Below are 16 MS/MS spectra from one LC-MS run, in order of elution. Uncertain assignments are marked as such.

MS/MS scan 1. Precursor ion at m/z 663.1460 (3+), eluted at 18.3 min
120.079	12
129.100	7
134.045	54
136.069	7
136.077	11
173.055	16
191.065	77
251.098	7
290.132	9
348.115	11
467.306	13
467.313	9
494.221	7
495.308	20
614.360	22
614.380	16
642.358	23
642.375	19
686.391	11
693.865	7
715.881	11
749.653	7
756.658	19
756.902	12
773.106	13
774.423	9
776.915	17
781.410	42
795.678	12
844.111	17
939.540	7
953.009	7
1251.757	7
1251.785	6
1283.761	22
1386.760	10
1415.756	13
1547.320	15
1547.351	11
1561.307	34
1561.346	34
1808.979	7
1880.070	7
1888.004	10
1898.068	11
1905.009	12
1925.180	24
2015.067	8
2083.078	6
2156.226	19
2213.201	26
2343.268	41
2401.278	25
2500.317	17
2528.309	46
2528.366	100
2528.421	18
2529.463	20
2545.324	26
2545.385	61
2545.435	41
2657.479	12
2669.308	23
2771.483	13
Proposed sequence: not identified

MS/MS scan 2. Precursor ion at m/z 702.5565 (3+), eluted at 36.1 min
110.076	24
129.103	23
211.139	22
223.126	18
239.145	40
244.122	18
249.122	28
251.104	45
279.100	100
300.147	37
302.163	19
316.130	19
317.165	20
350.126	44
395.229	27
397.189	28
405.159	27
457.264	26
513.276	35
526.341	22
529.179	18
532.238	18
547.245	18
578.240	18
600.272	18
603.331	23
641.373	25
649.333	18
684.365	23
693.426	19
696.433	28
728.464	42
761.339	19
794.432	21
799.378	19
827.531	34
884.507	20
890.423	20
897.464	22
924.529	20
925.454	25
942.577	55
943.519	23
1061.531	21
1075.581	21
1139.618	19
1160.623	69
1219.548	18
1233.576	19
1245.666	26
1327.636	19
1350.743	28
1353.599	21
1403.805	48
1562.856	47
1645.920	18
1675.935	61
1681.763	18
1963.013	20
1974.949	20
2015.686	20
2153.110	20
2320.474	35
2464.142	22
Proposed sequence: no peptide assigned

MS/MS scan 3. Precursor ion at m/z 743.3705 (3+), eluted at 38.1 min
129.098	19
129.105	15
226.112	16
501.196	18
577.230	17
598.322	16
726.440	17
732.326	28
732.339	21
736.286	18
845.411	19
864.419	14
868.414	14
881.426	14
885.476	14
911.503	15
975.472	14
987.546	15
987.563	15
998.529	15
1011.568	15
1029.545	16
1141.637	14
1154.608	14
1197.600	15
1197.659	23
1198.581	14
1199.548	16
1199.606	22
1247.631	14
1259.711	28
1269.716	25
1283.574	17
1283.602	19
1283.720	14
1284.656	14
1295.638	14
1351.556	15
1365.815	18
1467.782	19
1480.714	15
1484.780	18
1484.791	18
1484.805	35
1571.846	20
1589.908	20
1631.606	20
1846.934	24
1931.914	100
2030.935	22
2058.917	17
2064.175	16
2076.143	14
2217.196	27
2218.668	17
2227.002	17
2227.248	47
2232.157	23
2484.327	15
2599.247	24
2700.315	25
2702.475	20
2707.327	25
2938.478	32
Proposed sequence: no confident match

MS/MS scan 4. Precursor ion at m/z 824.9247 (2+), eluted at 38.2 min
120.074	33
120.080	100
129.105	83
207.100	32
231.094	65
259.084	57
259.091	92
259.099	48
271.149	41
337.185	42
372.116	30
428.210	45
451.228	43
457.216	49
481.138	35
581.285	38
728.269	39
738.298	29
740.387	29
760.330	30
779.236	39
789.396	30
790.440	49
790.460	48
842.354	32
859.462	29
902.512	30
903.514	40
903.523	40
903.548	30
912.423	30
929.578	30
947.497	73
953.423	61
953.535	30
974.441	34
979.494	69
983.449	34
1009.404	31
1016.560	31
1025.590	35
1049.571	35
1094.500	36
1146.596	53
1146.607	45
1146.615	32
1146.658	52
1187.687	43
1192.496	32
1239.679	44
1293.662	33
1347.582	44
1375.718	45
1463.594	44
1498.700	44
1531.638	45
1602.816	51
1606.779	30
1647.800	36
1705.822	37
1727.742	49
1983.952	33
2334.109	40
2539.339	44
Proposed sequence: EEMINELAVAMTAVK
Confidence: 0.90
Theoretical neutral mass: 1647.8212 Da; Explained intensity: 18%; Bonds covered: 4 of 14; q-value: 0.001; Species: Homo sapiens
Peaks accounted for: 790.440 y8 | 903.523 y9 | 1146.615 y11 | 259.091 b2 | 129.105 y1-18 | 372.116 b3-18 | 728.269 b6-18 | 842.354 b7-17 | 912.423 b8-18 | 231.094 a2

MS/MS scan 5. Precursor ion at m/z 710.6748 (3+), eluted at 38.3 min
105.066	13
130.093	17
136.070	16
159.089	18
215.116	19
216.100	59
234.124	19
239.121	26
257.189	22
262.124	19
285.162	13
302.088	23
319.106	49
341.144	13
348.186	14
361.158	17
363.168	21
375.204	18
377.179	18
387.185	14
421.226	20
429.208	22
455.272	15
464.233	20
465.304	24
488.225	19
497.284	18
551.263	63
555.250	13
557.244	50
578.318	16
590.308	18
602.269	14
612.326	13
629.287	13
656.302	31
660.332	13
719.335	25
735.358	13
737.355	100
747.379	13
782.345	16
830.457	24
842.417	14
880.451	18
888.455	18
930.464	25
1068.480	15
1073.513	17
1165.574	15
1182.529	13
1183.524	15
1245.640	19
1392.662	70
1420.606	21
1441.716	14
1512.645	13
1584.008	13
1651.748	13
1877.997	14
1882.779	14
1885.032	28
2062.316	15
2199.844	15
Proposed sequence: no confident match

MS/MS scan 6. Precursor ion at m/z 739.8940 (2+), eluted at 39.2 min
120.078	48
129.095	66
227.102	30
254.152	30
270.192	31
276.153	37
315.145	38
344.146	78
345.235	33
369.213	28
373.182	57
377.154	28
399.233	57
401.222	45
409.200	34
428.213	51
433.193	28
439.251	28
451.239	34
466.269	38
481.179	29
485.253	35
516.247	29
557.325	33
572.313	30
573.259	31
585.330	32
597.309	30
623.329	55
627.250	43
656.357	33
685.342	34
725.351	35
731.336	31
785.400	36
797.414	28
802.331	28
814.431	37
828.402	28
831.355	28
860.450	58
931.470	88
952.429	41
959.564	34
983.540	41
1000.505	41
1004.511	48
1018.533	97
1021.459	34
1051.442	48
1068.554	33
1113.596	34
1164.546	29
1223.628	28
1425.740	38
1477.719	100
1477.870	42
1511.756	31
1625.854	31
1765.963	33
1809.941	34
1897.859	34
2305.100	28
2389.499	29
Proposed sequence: unknown

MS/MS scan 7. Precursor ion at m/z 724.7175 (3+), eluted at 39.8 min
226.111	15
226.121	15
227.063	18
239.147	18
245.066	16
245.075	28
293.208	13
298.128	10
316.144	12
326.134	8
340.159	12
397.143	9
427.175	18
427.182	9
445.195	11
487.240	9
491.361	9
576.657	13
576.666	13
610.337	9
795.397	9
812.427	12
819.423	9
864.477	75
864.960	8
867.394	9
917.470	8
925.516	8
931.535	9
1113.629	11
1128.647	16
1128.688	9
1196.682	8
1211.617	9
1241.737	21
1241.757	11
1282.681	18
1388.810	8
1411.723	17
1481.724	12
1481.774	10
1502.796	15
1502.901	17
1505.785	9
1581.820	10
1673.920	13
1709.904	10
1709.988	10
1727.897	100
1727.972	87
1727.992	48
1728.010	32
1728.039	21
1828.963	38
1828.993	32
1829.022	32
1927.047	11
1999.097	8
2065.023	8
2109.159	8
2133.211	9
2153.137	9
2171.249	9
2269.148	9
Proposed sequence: EDVTPQNFLAVLRGDAEAVK
Confidence: 0.90
Theoretical neutral mass: 2171.1222 Da; Explained intensity: 35%; Bonds covered: 7 of 19; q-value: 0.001; Species: Homo sapiens
Peaks accounted for: 1128.647 y11 | 1241.737 y12 | 1388.810 y13 | 1502.796 y14 | 1727.972 y16 | 864.477 y16(2+) | 1828.993 y17 | 610.337 y17(3+) | 245.075 b2 | 445.195 b4 | 227.063 b2-18 | 326.134 b3-18 | 427.182 b4-18 | 819.423 b15-18(2+) | 1709.904 b16-17 | 316.144 a3 | 340.159 int(PQN) | 487.240 int(PQNF)

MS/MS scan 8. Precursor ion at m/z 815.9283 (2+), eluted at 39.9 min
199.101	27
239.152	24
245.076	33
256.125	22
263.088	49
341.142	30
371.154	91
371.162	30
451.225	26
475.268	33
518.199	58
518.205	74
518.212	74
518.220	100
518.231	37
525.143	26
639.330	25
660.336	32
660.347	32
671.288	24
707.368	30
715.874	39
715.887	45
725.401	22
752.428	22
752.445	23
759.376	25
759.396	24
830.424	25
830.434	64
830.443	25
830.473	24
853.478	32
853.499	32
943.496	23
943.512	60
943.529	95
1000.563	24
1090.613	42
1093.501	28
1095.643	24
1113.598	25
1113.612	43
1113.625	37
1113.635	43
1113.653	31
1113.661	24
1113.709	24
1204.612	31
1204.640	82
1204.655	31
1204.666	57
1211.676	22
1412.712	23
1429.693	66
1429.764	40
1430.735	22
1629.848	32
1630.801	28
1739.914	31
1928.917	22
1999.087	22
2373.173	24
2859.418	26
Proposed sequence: FKISYLTFLPSADE
Confidence: 0.90
Theoretical neutral mass: 1629.8290 Da; Explained intensity: 14%; Bonds covered: 6 of 13; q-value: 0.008; Species: Homo sapiens
Peaks accounted for: 263.088 y2 | 518.212 y5 | 639.330 b5 | 752.428 b6 | 853.478 b7 | 1000.563 b8 | 1113.635 b9 | 245.076 y2-18 | 1095.643 b9-18

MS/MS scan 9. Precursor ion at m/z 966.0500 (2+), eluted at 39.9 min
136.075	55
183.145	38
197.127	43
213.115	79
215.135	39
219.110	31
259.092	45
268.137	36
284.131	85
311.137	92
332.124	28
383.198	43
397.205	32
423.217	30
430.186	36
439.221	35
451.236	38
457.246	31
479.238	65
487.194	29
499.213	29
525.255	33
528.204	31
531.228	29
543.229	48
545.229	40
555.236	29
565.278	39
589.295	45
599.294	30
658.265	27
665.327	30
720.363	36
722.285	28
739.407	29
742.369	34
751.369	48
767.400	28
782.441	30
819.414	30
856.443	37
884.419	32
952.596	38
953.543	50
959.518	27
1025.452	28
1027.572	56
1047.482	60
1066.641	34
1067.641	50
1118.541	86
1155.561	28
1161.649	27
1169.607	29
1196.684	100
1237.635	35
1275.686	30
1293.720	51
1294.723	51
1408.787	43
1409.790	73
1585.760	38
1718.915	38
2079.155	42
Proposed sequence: no reliable match

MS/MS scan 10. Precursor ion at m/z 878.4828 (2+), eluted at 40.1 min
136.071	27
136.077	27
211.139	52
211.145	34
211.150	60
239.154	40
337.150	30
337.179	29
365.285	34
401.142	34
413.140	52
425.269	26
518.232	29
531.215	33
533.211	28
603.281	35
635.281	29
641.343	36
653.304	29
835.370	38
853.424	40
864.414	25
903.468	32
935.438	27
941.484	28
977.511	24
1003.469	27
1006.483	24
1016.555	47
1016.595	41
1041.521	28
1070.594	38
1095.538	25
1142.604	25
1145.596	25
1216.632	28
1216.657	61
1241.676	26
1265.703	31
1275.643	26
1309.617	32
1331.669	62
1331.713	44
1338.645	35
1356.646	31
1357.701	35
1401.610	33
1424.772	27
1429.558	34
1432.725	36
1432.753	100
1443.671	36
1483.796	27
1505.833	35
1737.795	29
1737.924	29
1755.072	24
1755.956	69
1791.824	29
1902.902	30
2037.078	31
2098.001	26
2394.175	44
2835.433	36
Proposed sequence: LPLTDAELARIATSLDG
Confidence: 0.90
Theoretical neutral mass: 1754.9414 Da; Explained intensity: 16%; Bonds covered: 7 of 16; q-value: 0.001; Species: Homo sapiens
Peaks accounted for: 903.468 y9 | 1016.555 y10 | 1145.596 y11 | 1216.657 y12 | 1331.669 y13 | 1432.725 y14 | 211.145 b2 | 425.269 b4 | 853.424 b8

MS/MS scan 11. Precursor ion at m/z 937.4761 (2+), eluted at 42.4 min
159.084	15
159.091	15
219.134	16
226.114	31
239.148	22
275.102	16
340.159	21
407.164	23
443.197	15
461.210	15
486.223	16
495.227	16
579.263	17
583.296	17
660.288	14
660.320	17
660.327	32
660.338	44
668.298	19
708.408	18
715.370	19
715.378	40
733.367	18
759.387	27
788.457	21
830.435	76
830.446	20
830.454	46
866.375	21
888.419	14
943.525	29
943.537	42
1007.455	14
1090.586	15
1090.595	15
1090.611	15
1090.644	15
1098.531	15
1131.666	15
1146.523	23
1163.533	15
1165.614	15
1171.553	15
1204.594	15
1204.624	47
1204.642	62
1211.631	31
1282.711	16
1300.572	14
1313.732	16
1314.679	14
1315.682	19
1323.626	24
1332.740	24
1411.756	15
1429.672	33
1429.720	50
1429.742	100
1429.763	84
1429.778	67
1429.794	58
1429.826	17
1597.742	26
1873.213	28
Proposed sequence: EDVTPQNFLAVLRGDAE
Confidence: 0.99
Theoretical neutral mass: 1872.9218 Da; Explained intensity: 26%; Bonds covered: 7 of 16; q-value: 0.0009; Species: Homo sapiens
Peaks accounted for: 660.327 y6 | 759.387 y7 | 830.435 y8 | 943.525 y9 | 1090.586 y10 | 1204.624 y11 | 1429.742 y13 | 715.378 y13(2+) | 1314.679 y12-18 | 1315.682 y12-17 | 1411.756 y13-18 | 1098.531 b10-17 | 340.159 int(PQN)

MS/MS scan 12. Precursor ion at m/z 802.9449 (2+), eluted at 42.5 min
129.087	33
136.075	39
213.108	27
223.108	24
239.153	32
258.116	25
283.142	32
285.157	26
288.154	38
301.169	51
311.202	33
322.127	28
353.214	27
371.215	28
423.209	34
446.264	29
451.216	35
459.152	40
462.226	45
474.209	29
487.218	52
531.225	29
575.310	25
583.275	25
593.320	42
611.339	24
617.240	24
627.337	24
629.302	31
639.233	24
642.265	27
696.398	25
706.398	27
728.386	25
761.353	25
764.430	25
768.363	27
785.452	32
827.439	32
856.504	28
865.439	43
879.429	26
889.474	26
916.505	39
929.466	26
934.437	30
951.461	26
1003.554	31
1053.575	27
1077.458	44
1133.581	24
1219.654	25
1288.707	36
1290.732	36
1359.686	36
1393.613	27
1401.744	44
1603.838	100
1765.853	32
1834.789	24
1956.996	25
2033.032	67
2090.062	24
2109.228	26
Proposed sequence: unknown

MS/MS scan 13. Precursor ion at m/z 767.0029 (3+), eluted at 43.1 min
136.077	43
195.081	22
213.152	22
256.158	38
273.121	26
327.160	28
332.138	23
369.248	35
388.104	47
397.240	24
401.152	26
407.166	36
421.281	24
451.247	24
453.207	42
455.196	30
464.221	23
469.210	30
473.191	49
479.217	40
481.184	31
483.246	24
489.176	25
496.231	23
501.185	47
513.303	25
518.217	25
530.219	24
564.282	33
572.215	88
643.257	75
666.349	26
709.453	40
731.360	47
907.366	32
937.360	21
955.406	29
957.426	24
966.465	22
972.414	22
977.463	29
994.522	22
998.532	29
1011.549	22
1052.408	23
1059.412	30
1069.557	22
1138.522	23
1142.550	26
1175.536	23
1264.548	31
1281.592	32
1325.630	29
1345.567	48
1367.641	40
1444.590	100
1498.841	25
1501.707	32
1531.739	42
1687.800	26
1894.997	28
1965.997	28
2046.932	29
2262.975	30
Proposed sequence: [Acetyl]-DDDIAALVVDNGSGM[Oxidation]CKAGFAGD
Confidence: 0.90
Theoretical neutral mass: 2297.9780 Da; Explained intensity: 29%; Bonds covered: 8 of 22; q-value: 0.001; Species: Homo sapiens
Peaks accounted for: 972.414 y10 | 1059.412 y11 | 530.219 y11(2+) | 1345.567 y14 | 1444.590 y15 | 388.104 b3 | 501.185 b4 | 572.215 b5 | 643.257 b6 | 1367.641 b14-17 | 473.191 a4 | 369.248 int(IAAL)

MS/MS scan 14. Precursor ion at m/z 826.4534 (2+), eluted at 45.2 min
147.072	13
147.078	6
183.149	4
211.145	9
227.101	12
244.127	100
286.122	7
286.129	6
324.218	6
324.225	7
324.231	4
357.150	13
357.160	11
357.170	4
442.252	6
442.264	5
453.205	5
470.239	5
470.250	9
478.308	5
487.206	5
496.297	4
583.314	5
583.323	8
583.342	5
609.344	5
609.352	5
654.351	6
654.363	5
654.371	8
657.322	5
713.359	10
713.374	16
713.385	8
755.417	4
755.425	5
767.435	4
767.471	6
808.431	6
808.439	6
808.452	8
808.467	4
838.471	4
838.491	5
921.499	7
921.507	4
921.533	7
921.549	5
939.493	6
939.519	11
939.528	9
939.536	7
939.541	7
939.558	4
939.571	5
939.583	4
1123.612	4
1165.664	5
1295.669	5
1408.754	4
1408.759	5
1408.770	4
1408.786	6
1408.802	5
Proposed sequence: none found
Some peaks fit a peptide that may have been co-isolated: ATPLLMQALPMGALPQ, charge 2, m/z 826.45; its peaks: 147.078 y1 | 244.127 y2 | 713.359 y7 | 755.417 b7 | 939.536 b9 | 1295.669 b13 | 1408.770 b14

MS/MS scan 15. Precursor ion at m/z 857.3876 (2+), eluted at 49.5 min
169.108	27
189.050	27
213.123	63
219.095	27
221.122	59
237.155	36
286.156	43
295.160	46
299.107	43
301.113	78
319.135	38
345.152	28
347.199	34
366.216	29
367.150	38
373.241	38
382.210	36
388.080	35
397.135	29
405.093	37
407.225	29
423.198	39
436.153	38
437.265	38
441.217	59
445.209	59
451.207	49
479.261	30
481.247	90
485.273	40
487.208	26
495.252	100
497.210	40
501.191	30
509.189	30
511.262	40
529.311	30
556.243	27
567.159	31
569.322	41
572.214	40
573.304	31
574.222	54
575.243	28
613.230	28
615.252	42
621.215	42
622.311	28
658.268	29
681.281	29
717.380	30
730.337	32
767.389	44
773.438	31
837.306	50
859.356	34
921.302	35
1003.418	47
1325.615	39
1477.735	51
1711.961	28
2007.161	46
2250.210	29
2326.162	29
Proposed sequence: unknown

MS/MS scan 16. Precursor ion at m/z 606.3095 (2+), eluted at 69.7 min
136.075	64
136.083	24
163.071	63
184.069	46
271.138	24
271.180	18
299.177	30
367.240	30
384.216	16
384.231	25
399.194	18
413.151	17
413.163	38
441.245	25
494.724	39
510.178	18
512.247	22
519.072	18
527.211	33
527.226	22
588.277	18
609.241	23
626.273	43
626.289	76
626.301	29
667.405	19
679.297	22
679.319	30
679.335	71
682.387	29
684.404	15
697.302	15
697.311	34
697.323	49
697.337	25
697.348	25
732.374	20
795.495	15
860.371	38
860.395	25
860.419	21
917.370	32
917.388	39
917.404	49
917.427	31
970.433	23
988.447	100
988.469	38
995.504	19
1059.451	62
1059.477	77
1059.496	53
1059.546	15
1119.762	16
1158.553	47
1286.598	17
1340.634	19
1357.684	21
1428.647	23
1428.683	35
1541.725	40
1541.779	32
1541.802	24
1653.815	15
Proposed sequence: AVAAAGANPAQRD
Confidence: 0.70
Other possibilities: VNGPASPALNQGS - 0.10; anything else - 0.20
Peaks accounted for under the best match: 970.433 y10 | 384.231 b5 | 441.245 b6 | 626.301 b8 | 512.247 y11-18(2+)
Another precursor seems to contribute: NPDEAVAYGAAVQAAILSG, charge 3, m/z 606.31; its peaks: 163.071 y2 | 527.211 b5 | 626.273 b6 | 697.311 b7 | 860.371 b8 | 917.404 b9 | 988.447 b10 | 1059.477 b11 | 1158.553 b12 | 1286.598 b13 | 1428.683 b15 | 1541.779 b16

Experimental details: Organism: Homo sapiens. Sample conditions: run type: fraction series; strain: IHW09013; material: HLA-homozygous B lymphoblastoid cells; medium: RPMI with 15% fetal bovine serum and sodium pyruvate; extract: HLA-DQ-bound peptides (SPVL3 antibody affinity eluate); fraction: RP-HPLC fraction 26. The peptides under study were measured in the absence of a protease digestion step. The instrument in this experiment was TripleTOF 5600.